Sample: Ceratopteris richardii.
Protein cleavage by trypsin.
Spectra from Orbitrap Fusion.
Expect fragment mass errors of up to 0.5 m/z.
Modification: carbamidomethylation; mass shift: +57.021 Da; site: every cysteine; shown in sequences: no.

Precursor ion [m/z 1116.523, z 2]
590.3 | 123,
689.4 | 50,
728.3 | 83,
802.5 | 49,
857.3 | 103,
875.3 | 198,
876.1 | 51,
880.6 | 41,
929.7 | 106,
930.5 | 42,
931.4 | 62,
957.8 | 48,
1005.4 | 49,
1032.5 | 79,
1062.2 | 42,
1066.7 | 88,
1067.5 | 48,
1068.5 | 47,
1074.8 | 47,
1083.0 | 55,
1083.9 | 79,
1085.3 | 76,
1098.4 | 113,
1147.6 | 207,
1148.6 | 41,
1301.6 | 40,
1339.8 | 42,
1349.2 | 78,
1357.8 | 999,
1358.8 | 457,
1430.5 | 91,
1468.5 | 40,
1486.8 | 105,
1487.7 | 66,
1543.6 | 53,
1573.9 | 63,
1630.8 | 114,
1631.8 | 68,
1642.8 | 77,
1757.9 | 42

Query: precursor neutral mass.
2231.031 Da, i.e. (m/z − 1.00728) × 2.

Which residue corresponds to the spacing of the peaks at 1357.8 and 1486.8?
Taking the difference yields 129.0, in agreement with glutamate (E), residue mass 129.0.

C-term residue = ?
It is lysine (K).

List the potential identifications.
VDEEEGSEPIDTELVDSIQK (very strong)

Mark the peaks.
y12 at 1357.8, y12 isotope at 1358.8, y10 at 1147.6, b8 at 875.3, y5 at 590.3, y15 at 1630.8, y13 at 1486.8, b8-H2O at 857.3, b13 at 1430.5, b7-H2O at 728.3, y9 at 1032.5, b15 at 1642.8, b10 at 1085.3, y15 isotope at 1631.8, y13 isotope at 1487.7, y14 at 1573.9, y8 at 931.4, b14 at 1543.6, b8 isotope at 876.1, y6 at 689.4, y7 at 802.5, y12-H2O at 1339.8, b16 at 1757.9, y16(2+) at 880.6, y10 isotope at 1148.6, b12 at 1301.6

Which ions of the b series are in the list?
b8, b10, b12, b13, b14, b15 and b16.